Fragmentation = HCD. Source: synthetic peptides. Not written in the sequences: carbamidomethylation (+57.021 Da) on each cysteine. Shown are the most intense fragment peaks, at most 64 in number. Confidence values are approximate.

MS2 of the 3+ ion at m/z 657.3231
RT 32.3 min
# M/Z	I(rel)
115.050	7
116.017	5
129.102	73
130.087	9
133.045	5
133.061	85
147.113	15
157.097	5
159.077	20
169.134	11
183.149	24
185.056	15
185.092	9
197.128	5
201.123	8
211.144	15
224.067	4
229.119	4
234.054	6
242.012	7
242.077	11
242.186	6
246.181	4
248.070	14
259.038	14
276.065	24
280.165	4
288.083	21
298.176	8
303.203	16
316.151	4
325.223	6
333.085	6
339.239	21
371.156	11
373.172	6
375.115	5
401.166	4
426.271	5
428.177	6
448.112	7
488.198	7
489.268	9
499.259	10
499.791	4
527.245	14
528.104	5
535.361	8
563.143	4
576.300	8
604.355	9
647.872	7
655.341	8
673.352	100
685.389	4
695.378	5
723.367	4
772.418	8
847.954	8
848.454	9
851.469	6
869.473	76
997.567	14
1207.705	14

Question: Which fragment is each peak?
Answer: 129.102 -> y1-H2O, 130.087 -> y1-NH3, 133.045 -> imm. C(cam), 147.113 -> y1, 157.097 -> internal-GV, 169.134 -> internal-PV-CO, 183.149 -> internal-PI-CO, 185.092 -> internal-SP, 197.128 -> internal-PV, 201.123 -> internal-LS, 211.144 -> internal-PI, 229.119 -> internal-DL, 242.186 -> internal-IK, 246.181 -> y2, 248.070 -> a2, 276.065 -> b2, 280.165 -> internal-LSP-H2O, 288.083 -> internal-GDD, 298.176 -> internal-LSP, 303.203 -> y3, 316.151 -> internal-DLS, 325.223 -> internal-KPV, 333.085 -> b3, 339.239 -> internal-PIK, 371.156 -> internal-PSGE, 401.166 -> internal-GDDL, 426.271 -> internal-SPIK, 428.177 -> internal-PSGEG, 448.112 -> b4, 489.268 -> y5, 527.245 -> internal-PSGEGV, 535.361 -> internal-PIKPV, 563.143 -> b5, 576.300 -> y6, 604.355 -> y12²⁺, 647.872 -> y13²⁺, 655.341 -> y7-H2O, 673.352 -> y7, 772.418 -> y8, 847.954 -> y17²⁺, 848.454 -> y17²⁺ M+1, 851.469 -> y9-H2O, 869.473 -> y9, 997.567 -> y10, 1207.705 -> y12

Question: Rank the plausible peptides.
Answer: {"DCGDDLSPIKPVPSGEGVK": "secure, 99%"}

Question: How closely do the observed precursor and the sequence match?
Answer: The computed m/z is 657.3227; the error is therefore +0.6 ppm.

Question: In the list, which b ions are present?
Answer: b2, b3, b4 and b5.

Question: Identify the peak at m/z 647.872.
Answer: For m/z 647.872, the assignment is y13²⁺: the last 13 residues (SPIKPVPSGEGVK), charge 2+.